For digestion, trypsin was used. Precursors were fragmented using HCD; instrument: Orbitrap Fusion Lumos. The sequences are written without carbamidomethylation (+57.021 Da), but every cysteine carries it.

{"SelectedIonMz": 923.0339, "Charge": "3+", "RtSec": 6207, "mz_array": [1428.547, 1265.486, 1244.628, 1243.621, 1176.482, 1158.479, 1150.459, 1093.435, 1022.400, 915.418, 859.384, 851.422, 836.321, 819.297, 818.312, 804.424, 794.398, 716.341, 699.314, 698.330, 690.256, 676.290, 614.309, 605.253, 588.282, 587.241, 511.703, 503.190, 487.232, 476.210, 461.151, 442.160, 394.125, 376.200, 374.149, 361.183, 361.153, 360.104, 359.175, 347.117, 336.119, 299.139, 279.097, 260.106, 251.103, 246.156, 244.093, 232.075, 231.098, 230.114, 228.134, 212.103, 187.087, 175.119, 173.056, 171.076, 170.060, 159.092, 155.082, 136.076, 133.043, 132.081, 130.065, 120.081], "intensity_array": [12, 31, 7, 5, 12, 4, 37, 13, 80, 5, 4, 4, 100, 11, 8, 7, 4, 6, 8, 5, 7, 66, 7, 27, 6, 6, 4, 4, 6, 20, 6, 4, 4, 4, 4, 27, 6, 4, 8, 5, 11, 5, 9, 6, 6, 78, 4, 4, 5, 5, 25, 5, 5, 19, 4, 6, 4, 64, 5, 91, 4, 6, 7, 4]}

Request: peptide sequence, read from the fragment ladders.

The neutral mass calculated from the precursor m/z 923.0339 and charge 3+ is 2766.080 Da.

With water plus a proton (19.018) as the starting point, the y ladder from the C-terminus reads:
y1 175.119: +156.101 = R
y2 246.156: +71.037 = A
y3 361.183: +115.027 = D
y4 476.210: +115.027 = D
y5 605.253: +129.043 = E
y6 676.290: +71.037 = A
y7 836.321: +160.031 = C(+57.02)
y8 1022.400: +186.079 = W
y9 1093.435: +71.035 = A
y10 1150.459: +57.024 = G
y11 1265.486: +115.027 = D
y12 1428.547: +163.061 = Y
From the last y ion to the whole peptide (MH+): 1338.54 = a stretch of undetermined residues

b series, N-terminal end first, starting from the mass of a proton (1.007):
b2 228.134: +227.127 = possibly A + R, or L/I + N, or Q + V (order not shown)
b3 359.175: +131.041 = M
b4 487.232: +128.057 = Q
b5 588.282: +101.050 = T
b ion 716.341: +128.059 = possibly Q, or A + G (order not shown)
b ion 1176.482: +460.141 = a stretch of undetermined residues

Joining the ladders at b 1176.482 and y 1428.547: 163.07 = Y

Result: <gap 227.127>MQT<gap 128.059><gap 460.141>YYDGAWCAEDDAR, incomplete where a mass is shown.

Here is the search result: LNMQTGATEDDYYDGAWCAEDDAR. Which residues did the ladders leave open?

LN accounts for the 227.127 gap (calc. 227.127).
GA accounts for the 128.059 gap (calc. 128.059).
TEDD accounts for the 460.141 gap (calc. 460.144).
Total: 2766.081 Da calculated, 2766.080 Da from the precursor.

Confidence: secure, 99%
Fragment ions: [(133.04, "Imm-C(cam)"), (136.08, "Imm-Y"), (159.09, "Imm-W"), (173.06, "DG internal"), (175.12, "y1"), (212.10, "QT-H2O internal"), (228.13, "b2"), (230.11, "QT internal"), (231.10, "TE internal"), (232.08, "CA internal"), (244.09, "DGA internal"), (246.16, "y2"), (251.10, "DY-CO internal"), (260.11, "MQ internal"), (279.10, "DY internal"), (336.12, "YDG internal"), (347.12, "WC internal"), (359.18, "b3"), (360.10, "EDD internal"), (361.15, "MQT internal"), (361.18, "y3"), (374.15, "NMQ internal"), (394.13, "DDY internal"), (442.16, "DYY internal"), (461.15, "TEDD internal"), (476.21, "y4"), (487.23, "b4"), (503.19, "y8-NH3 2+"), (511.70, "y8 2+"), (587.24, "y5-H2O"), (588.28, "b5"), (605.25, "y5"), (676.29, "y6"), (698.33, "b7-H2O"), (699.31, "b7-NH3"), (716.34, "b7"), (818.31, "y7-H2O"), (819.30, "y7-NH3"), (836.32, "y7"), (1022.40, "y8"), (1093.44, "y9"), (1150.46, "y10"), (1158.48, "b11-H2O"), (1176.48, "b11"), (1265.49, "y11"), (1428.55, "y12")]